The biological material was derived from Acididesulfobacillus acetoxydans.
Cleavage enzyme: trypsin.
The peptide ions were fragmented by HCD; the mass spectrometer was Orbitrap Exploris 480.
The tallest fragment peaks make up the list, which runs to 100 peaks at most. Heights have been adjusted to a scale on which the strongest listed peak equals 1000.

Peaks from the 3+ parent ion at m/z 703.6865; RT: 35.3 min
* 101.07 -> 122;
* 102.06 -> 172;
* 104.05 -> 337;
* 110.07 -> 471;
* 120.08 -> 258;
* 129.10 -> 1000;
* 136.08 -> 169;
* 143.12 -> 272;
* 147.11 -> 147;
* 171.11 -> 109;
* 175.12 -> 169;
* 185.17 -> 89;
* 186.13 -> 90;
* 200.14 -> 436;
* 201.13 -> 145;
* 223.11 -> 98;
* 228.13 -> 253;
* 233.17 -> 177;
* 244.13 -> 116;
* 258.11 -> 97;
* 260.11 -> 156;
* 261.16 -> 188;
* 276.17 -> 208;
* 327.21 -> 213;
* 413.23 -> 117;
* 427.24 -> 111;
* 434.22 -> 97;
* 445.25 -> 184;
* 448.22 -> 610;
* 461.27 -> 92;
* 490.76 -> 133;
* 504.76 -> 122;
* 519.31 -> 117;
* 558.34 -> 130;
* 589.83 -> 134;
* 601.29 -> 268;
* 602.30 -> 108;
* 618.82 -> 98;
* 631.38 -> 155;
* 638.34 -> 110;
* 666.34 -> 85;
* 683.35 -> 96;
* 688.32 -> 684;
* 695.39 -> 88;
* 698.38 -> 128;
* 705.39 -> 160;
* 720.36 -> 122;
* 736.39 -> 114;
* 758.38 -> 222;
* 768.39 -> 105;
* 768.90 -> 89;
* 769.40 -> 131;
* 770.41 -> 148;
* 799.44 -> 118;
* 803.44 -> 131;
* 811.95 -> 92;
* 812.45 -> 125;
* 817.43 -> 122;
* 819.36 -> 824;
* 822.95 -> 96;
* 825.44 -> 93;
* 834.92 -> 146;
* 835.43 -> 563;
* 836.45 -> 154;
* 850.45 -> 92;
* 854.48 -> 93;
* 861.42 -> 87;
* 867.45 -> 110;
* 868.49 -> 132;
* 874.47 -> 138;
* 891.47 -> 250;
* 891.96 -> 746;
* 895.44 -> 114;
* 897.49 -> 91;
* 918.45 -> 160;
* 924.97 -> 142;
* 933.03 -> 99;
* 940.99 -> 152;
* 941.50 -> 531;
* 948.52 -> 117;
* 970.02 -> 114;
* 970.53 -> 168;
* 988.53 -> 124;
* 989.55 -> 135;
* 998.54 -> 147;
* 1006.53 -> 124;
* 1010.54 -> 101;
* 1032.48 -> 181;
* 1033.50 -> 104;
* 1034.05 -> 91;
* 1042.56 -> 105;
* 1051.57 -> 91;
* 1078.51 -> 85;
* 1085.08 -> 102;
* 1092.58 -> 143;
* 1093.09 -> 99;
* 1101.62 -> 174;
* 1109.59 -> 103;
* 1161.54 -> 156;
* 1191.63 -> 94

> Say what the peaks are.
Imm-E (102.06), Imm-M (104.05), Imm-H (110.07), Imm-F (120.08), y1 (175.12), b3-H2O 2+ (186.13), a2 (233.17), b4-NH3 2+ (244.13), b2 (261.16), y2 (276.17), y3 (413.23), int(MTVL) (445.25), y5 (601.29), y6 (688.32), b7-H2O (817.43), y7 (819.36), b7 (835.43), y8 (918.45), b8 (948.52), y9 (1032.48), y10 (1161.54), b10 (1191.63)

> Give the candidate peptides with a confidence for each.
LFKDMTVLENVMSGMHTR
Assignment confidence: 99%
Could also be: none close